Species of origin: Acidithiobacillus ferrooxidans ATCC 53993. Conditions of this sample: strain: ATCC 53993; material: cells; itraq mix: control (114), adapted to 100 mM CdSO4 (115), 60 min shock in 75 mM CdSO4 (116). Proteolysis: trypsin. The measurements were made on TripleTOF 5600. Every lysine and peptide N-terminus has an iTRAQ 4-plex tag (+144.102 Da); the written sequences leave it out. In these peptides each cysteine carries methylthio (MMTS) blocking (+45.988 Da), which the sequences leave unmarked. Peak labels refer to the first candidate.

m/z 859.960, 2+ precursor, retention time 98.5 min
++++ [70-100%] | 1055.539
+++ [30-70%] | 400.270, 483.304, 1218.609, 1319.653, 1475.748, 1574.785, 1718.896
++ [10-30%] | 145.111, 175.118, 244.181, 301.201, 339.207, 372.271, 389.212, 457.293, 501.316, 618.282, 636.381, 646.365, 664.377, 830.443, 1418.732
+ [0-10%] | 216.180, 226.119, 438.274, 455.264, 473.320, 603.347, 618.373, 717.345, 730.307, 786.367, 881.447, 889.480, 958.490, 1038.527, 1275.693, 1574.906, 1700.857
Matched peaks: {"1055.539": "y9+", "1319.653": "y11+", "1475.748": "y13+", "1218.609": "y10+", "483.304": "b4-H2O+", "400.270": "b3+", "372.271": "a3+", "664.377": "b5+", "501.316": "b4+", "389.212": "y3+", "301.201": "b2+", "646.365": "b5-H2O+", "830.443": "y7+", "618.282": "y5+", "636.381": "a5+", "244.181": "b1+", "175.118": "y1+", "1418.732": "y12+", "226.119": "internal PQ", "717.345": "y6+", "216.180": "a1+", "958.490": "y8+", "1038.527": "y9-NH3+", "473.320": "a4+", "889.480": "b7+", "455.264": "internal QLVN"}
Top hit: VGVTYPQLVNDVDR
Certainty: 0.99
Elemental formula: C73[13C]3H123N20[15N]O24; Theoretical neutral mass: 1717.9121 Da; Share of listed intensity explained: 76%; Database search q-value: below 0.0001; From protein: Pyruvate kinase (pykA, B7JBC7); Position in protein: 105-118; Organism: Acidithiobacillus ferrooxidans